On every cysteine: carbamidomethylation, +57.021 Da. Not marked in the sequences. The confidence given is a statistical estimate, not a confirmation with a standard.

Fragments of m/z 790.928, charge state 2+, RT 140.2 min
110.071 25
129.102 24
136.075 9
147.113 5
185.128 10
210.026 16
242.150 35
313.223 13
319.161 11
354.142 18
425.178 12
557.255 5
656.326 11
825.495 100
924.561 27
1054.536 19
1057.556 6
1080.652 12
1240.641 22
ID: LAGVSVTTASYVIN[Deamidated]GK
Confidence in the match: 0.85
Other possibilities: none
PTMs: deamidation on N14 | Molecular formula: C70H117N17O24 | Explained intensity: 36% | Backbone bonds with an ion: 6 of 15 | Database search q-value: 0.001 | Organism: Pseudomonas putida | Precursor neutral mass: 1579.841 Da | Stretches of unproven order: L1-A2, S5-V6, T7-I13, N14-G15
Fragment matches: 147.113 is y1, 319.161 is y3, 1054.536 is y10, 1240.641 is y12, 185.128 is b2, 242.150 is b3, 129.102 is y1-H2O, 136.075 is imm Y

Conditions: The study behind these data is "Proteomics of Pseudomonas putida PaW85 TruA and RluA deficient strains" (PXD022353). The biological source of the sample is Pseudomonas putida KT2440. Recorded for this sample: strain: PaW85 (KT2440 isogenic); material: whole cells; genotype: truA deletion; medium: M9 glucose + casamino acids; time: mid-log phase. Enzymatic digestion was performed using trypsin. Instrument: LTQ Orbitrap XL.